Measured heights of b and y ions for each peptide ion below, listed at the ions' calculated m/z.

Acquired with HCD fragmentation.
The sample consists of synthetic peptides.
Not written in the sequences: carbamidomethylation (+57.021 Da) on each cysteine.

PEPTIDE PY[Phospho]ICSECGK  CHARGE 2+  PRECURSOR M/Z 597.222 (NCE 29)
[341.090, 100.0] <b2>
[853.354, 73.0] <y7>
[364.165, 58.0] <y3>
[740.270, 48.0] <y6>
[204.134, 42.0] <y2>
[454.174, 39.0] <b3>
[1096.384, 37.0] <y8>
[580.240, 33.0] <y5>
[614.204, 24.0] <b4>
[147.113, 22.0] <y1>
[830.279, 20.0] <b6>
[701.236, 7.0] <b5>
[493.208, 6.0] <y4>

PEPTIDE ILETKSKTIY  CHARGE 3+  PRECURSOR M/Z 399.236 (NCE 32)
[182.081, 100.0] <y1>
[541.808, 47.0] <y9++>
[420.745, 31.0] <y7++>
[840.483, 26.0] <y7>
[611.340, 23.0] <y5>
[227.175, 17.0] <b2>
[295.165, 16.0] <y2>
[485.266, 14.0] <y8++>
[451.271, 13.0] <b8++>
[739.435, 13.0] <y6>
[524.308, 8.0] <y4>
[901.535, 8.0] <b8>
[370.221, 6.0] <y6++>
[969.525, 5.0] <y8>
[457.266, 3.0] <b4>
[396.213, 2.0] <y3>

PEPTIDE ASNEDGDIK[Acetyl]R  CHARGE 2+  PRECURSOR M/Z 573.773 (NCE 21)
[745.384, 100.0] <y6>
[494.738, 85.0] <y8++>
[630.357, 64.0] <y5>
[874.427, 37.0] <y7>
[402.162, 35.0] <b4>
[538.254, 30.0] <y9++>
[517.189, 25.0] <b5>
[175.119, 23.0] <y1>
[345.224, 23.0] <y2>
[988.469, 20.0] <y8>
[458.309, 17.0] <y3>
[159.076, 12.0] <b2>
[273.119, 11.0] <b3>
[689.237, 7.0] <b7>
[972.427, 7.0] <b9>
[802.321, 5.0] <b8>
[1075.501, 1.0] <y9>

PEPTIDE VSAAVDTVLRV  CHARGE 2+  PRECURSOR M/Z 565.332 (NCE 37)
[702.414, 100.0] <y6>
[801.483, 60.0] <y7>
[872.520, 59.0] <y8>
[943.557, 56.0] <y9>
[587.388, 49.0] <y5>
[1030.589, 44.0] <y10>
[118.086, 34.0] <y1>
[187.108, 32.0] <b2>
[329.182, 25.0] <b4>
[258.145, 21.0] <b3>
[387.271, 11.0] <y3>

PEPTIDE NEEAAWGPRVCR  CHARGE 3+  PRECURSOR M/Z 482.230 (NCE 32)
[536.777, 100.0] <y9++>
[601.298, 85.0] <y10++>
[465.740, 44.0] <y7++>
[501.259, 44.0] <y8++>
[372.700, 29.0] <y6++>
[175.119, 26.0] <y1>
[665.820, 18.0] <y11++>
[244.093, 11.0] <b2>
[344.190, 4.0] <y5++>
[373.135, 4.0] <b3>
[335.150, 3.0] <y2>
[687.372, 1.0] <y5>

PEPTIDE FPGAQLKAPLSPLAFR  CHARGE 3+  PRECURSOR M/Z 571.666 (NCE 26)
[603.361, 100.0] <y5>
[690.393, 84.6] <y6>
[734.935, 80.0] <y14++>
[803.477, 80.0] <y7>
[302.184, 55.4] <y5++>
[971.567, 55.4] <y9>
[450.769, 50.8] <y8++>
[900.530, 50.8] <y8>
[783.462, 44.6] <y15++>
[245.128, 32.3] <b2>
[813.462, 29.2] <b8>
[175.119, 21.5] <y1>
[345.700, 18.5] <y6++>
[512.303, 18.5] <b10++>
[555.819, 18.5] <b11++>
[302.150, 16.9] <b3>
[373.187, 16.9] <b4>
[501.246, 16.9] <b5>
[506.309, 16.9] <y4>
[742.425, 15.4] <b7>
[393.224, 13.9] <y3>
[486.287, 12.3] <y9++>
[614.330, 12.3] <b6>
[322.187, 10.8] <y2>
[402.242, 10.8] <y7++>
[407.235, 10.8] <b8++>
[455.761, 10.8] <b9++>
[670.906, 9.2] <y12++>
[706.425, 9.2] <y13++>
[606.877, 7.7] <y11++>
[1023.599, 7.7] <b10>
[1110.631, 7.7] <b11>
[550.335, 6.2] <y10++>
[1099.662, 1.5] <y10>